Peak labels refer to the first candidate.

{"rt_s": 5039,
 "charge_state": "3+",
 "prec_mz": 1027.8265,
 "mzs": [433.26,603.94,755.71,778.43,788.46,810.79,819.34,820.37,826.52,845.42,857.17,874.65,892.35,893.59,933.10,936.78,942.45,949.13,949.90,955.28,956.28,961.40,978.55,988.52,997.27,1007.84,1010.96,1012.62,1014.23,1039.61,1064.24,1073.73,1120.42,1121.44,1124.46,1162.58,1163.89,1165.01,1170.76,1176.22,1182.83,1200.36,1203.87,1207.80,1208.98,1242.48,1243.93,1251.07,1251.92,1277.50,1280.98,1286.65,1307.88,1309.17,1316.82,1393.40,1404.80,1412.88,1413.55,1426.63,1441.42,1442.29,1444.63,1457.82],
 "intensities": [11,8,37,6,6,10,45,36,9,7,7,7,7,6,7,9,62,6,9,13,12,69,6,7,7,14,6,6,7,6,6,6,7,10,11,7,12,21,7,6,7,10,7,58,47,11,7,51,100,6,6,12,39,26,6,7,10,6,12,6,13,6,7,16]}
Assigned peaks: 433.26 y3 +EER; 1007.84 y8; 1170.76 y9 +Y; 819.34 y13²⁺; 1207.80 y20²⁺; 1251.07 y21²⁺ +S; 1307.88 y22²⁺ +L; 942.45 y24³⁺ +PL; 1441.42 y25²⁺ +G; 961.40 y25³⁺; 755.71 b8; 874.65 y7-H2O; 810.79 y13-H2O²⁺; 1242.48 y21-H2O²⁺; 826.52 b16-H2O²⁺
Likeliest peptide: SIGPLLSSSDNFLLKPQNYDNSEEEER
Reliability: 99%
Competing matches: -
Molecular formula: C132H205N35O50; Theoretical neutral mass: 3080.4575 Da; Share of listed intensity explained: 44%; Bonds covered: 10 of 26; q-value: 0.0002; Stretches of unproven order: S1-I2, P4-L5, S9-L14, K15-N18, D20-E24, E25-R27

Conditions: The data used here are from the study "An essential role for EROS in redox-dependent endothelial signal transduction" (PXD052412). Sample source (organism): Homo sapiens. Sample details: strain: HUVEC; material: cells. The enzyme used for digestion was trypsin. Instrument used: LTQ Orbitrap Elite. Fragmentation used: CID. Fragment tolerance: 0.5 m/z.